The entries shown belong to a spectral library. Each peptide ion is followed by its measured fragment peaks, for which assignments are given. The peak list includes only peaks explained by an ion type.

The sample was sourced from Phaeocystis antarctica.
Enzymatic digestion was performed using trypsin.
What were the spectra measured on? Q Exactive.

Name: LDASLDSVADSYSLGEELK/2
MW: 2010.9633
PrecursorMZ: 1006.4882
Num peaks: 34
147.112 75 y1
159.076 73 AS internal
187.071 79 DA internal
201.123 208 a2
229.118 477 b2
256.092 62 DAS-H2O internal
260.198 111 y2
274.103 206 DAS internal
298.140 72 SLD-H2O internal
300.154 208 b3
316.113 54 GEE internal
316.150 166 SLD internal
369.176 422 b4-H2O
371.228 157 y3-H2O
387.187 345 b4
389.239 69 y3
429.196 68 LGEE internal
518.284 49 y4
575.304 397 y5
615.297 45 b6
688.386 207 y6
775.424 324 y7
938.474 162 y8
1025.514 381 y9
1140.537 481 y10
1193.574 53 y11-H2O
1211.581 999 y11
1310.657 271 y12
1379.667 75 y13-H2O
1397.670 498 y13
1494.679 60 b15
1512.705 587 y14
1625.770 142 y15
1712.802 60 y16
Certainty: firm, 99%

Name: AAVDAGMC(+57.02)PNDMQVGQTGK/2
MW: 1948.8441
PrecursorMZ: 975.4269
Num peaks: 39
143.081 77 b2
147.112 50 y1
171.112 48 AV internal
186.085 41 GQ internal
186.124 30 y2-H2O
187.071 39 DA internal
204.133 200 y2
212.102 40 PN internal
215.102 123 VD internal
242.149 59 b3
244.092 197 DAG internal
286.139 77 AVD internal
292.078 33 MC(+57.02) internal
305.181 283 y3
327.128 154 PND internal
349.097 42 GMC(+57.02) internal
357.173 156 b4
375.130 69 DMQ internal
416.210 45 y4-NH3
433.241 53 y4
472.252 45 y5-H2O
485.234 136 b6
490.260 811 y5
586.227 146 PNDMQ internal
587.778 74 y11²⁺
589.331 410 y6
616.273 59 b7
700.358 53 y7-NH3
717.384 199 y7
776.306 76 b8
848.427 183 y8
963.451 122 y9
1077.490 141 y10
1157.526 76 y11-NH3
1174.547 999 y11
1317.562 104 y12-NH3
1334.576 429 y12
1465.609 67 y13
1522.644 184 y14
Certainty: firm, 99%

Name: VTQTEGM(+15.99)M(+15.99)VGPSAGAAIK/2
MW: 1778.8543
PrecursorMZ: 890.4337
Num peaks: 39
129.102 97 y1-H2O
130.086 106 y1-NH3
147.113 238 y1
173.129 46 a2
183.112 175 b2-H2O
185.091 50 PS internal
187.071 47 EG internal
200.102 32 AGA internal
201.124 105 b2
212.103 168 TQ-H2O internal
213.087 128 TE-H2O internal
230.113 222 TQ internal
231.098 27 TE internal
260.197 164 y2
288.120 33 TEG internal
311.170 194 b3-H2O
313.151 64 GPSA internal
329.182 50 b3
331.161 95 TQT internal
331.233 216 y3
402.271 37 y4
412.220 60 b4-H2O
430.230 37 b4
455.223 47 PSAGAA internal
459.293 305 y5
530.328 181 y6
541.260 103 b5-H2O
714.413 378 y8
745.315 37 b7-H2O
771.437 999 y9
870.508 271 y10
953.542 114 y11-CH4SO
1017.545 175 y11
1100.574 115 y12-CH4SO
1221.600 226 y13
1286.645 146 y14-CH4SO
1350.639 106 y14
1387.692 167 y15-CH4SO
1451.680 49 y15
Certainty: firm, 99%